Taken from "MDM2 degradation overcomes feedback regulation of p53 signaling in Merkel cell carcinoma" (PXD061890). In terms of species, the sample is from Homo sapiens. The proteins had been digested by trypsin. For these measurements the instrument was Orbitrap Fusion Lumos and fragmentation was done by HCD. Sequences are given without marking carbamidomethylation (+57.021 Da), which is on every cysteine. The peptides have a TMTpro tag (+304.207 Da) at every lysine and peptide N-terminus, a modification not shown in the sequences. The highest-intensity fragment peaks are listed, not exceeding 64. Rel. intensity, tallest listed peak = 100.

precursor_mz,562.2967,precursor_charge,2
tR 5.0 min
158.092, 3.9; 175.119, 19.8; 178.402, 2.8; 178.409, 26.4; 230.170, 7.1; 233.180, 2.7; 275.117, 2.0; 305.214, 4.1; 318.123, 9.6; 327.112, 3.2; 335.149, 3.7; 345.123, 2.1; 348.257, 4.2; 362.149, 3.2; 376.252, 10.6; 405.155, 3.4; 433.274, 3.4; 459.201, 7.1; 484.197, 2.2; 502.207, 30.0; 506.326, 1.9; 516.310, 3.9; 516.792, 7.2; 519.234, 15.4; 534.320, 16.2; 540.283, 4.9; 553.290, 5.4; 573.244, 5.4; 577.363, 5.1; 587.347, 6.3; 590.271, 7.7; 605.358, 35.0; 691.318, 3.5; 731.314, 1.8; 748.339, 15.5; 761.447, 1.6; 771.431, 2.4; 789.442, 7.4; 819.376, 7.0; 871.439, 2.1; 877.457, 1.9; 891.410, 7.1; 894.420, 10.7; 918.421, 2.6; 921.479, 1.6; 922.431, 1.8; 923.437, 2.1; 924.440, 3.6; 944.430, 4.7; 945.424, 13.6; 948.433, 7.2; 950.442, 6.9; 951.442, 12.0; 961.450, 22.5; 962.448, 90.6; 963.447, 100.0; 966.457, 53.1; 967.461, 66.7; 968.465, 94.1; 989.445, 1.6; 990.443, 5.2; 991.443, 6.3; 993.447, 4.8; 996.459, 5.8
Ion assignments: 158.092 = y(1)-NH3+; 175.119 = y(1)+; 305.214 = whole tag; 318.123 = y(2)-NH3+; 327.112 = int(PSC-H2O); 335.149 = y(2)+; 345.123 = int(PSC); 348.257 = a(1)+; 376.252 = b(1)+; 405.155 = y(3)-NH3+; 433.274 = b(2)+; 502.207 = y(4)-NH3+; 506.326 = a(3)+; 516.310 = b(3)-H2O+; 519.234 = y(4)+; 534.320 = b(3)+; 553.290 = p-H2O++; 573.244 = y(5)-NH3+; 577.363 = a(4)+; 587.347 = b(4)-H2O+; 590.271 = y(5)+; 605.358 = b(4)+; 691.318 = y(6)+; 731.314 = y(7)-NH3+; 748.339 = y(7)+; 761.447 = a(6)+; 771.431 = b(6)-H2O+; 789.442 = b(6)+
Top hit: AGTAPSCR (firm, 99%)
Error: +1.1 ppm
Cleavages seen: 6 of 7
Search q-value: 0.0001
From protein: Coronin-7 (CORO7, P57737)
Protein's organism: Homo sapiens
Neutral mass: 1122.579 Da
Residues the ladder does not order: P5-S6